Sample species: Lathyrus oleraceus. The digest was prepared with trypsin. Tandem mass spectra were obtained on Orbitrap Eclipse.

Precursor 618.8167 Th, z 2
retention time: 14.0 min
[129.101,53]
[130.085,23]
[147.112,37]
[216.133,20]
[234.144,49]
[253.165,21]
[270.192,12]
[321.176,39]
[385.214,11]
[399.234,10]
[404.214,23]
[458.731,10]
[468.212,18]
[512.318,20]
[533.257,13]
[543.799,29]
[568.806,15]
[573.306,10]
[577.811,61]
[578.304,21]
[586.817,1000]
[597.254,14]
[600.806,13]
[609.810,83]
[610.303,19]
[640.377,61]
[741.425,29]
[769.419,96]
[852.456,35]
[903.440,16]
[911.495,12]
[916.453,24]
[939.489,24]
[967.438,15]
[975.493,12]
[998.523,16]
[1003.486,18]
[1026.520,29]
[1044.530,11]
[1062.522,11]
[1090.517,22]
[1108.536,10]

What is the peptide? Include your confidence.
LRELQEM[Oxidation]SSK [99%]

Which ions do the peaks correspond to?
| m/z | ion |
|---|---|
| 586.817 | parent-64^2 |
| 769.419 | b6 |
| 609.810 | parent-18^2 |
| 640.377 | b5 |
| 129.101 | y1-18 |
| 234.144 | y2 |
| 321.176 | y3 |
| 147.112 | y1 |
| 852.456 | b7-64 |
| 1026.520 | b9-64 |
| 741.425 | a6 |
| 939.489 | b8-64 |
| 916.453 | b7 |
| 404.214 | y4-64 |
| 130.085 | y1-17 |
| 1090.517 | b9 |
| 253.165 | b2-17 |
| 512.318 | b4 |
| 216.133 | y2-18 |
| 610.303 | parent-17^2 |
| 1003.486 | b8 |
| 468.212 | y4 |
| 903.440 | y8-64 |
| 967.438 | y8 |
| 597.254 | y5 |
| 533.257 | y5-64 |
| 975.493 | a8 |
| 270.192 | b2 |
| 385.214 | b6^2 |
| 1062.522 | a9 |
| 458.731 | b7^2 |
| 399.234 | b3 |